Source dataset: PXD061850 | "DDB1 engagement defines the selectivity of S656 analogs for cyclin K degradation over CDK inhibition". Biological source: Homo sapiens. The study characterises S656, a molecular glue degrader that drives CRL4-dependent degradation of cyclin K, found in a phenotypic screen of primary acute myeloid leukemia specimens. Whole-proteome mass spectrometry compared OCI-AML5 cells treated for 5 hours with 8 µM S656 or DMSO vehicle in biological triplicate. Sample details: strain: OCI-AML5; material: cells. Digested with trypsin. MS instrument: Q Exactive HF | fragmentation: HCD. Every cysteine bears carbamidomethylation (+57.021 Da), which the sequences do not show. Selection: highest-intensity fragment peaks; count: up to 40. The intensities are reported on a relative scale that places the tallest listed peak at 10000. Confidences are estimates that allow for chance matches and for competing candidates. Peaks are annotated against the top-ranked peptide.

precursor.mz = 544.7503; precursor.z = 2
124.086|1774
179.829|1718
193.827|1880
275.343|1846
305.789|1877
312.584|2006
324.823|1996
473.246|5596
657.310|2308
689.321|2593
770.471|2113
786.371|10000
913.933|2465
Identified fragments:
  786.37 y_8
  473.25 y_5
  689.32 y_7
Candidate: NSTPSEPGSGR (very likely)
Mods: none; Precursor mass error: -3.1 ppm; Backbone bonds with an ion: 3 of 10; Taxon: Homo sapiens; Precursor neutral mass: 1087.486 Da